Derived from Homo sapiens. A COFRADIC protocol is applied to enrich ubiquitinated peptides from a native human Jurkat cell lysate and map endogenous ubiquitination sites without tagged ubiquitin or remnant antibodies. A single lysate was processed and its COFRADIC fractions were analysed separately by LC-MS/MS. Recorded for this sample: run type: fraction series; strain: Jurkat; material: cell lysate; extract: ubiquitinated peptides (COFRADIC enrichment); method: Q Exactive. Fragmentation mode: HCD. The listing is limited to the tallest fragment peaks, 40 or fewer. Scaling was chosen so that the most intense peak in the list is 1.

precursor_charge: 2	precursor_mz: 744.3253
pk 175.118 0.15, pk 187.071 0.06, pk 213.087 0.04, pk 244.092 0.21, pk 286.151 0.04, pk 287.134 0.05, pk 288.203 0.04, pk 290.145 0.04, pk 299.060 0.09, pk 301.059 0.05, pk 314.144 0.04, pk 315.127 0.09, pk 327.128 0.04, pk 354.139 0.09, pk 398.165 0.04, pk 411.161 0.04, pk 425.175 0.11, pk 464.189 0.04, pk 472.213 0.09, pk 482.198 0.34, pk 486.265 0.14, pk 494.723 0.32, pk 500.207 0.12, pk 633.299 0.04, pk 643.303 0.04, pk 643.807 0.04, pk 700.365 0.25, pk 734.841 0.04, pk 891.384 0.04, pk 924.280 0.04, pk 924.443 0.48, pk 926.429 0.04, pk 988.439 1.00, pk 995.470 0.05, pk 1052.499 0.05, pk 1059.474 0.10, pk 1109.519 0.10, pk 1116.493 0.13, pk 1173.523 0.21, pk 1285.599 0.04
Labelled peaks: 175.118 = y1 +R | 290.145 = y2 +D | 486.265 = y4 +PV | 633.299 = y5 +M[Oxidation] | 891.384 = y7 +EE | 988.439 = y8 +P | 494.723 = y8^2+ | 1059.474 = y9 +A | 1116.493 = y10 +G | 1173.523 = y11 +G | 187.071 = b2 +GE | 244.092 = b3 +G | 315.127 = b4 +A | 500.207 = b7 +GGA | 924.443 = y8-64 | 995.470 = y9-64 | 1052.499 = y10-64 | 1109.519 = y11-64 | 354.139 = b5-18 | 411.161 = b6-18 | 482.198 = b7-18 | 287.134 = a4 | 472.213 = a7
Proposed peptide: GEGAGGAPEEM[Oxidation]PVDR [confident, 99%]
Modifications: oxidation on M11 | Formula: C59H94N18O25S | Monoisotopic mass: 1486.6358 Da | Precursor error: +0.2 ppm | Explained intensity: 80% | From protein: Retinoic acid receptor RXR-beta (RXRB, P28702) | Observed mass: 1486.636 Da | Order taken from the database: G1-E2, P12-V13